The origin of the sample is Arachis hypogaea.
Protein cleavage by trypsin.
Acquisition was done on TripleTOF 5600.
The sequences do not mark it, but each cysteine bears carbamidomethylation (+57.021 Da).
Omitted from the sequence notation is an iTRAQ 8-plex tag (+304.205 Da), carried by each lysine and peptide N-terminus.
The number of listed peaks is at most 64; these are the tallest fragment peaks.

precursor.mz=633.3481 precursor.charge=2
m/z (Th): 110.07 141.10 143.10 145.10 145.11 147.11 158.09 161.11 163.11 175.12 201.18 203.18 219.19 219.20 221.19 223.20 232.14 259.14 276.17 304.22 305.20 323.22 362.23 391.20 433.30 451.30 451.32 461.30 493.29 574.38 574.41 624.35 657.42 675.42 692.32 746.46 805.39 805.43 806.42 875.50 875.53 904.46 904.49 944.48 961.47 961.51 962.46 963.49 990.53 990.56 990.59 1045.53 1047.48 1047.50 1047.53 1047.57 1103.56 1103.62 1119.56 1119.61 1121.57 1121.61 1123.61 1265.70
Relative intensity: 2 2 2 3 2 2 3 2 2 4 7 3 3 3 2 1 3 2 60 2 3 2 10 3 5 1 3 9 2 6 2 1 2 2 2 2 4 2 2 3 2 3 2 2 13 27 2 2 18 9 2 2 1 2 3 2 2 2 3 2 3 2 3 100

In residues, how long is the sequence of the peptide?
Length: 9 residues.

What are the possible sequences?
GVLTAEDTR (confidence 0.99)

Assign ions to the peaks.
158.09,y1-NH3
175.12,y1
259.14,y2-NH3
276.17,y2
362.23,b1
391.20,y3
433.30,a2
461.30,b2
574.38,b3
624.35,p-H2O 2+
657.42,b4-H2O
692.32,y6
746.46,b5
805.39,y7
875.50,b6
904.46,y8
990.53,b7
1265.70,p

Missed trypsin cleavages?
Missed sites: 0.

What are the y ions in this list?
y1, y2, y3, y6, y7 and y8.

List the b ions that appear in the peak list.
b1, b2, b3, b5, b6 and b7.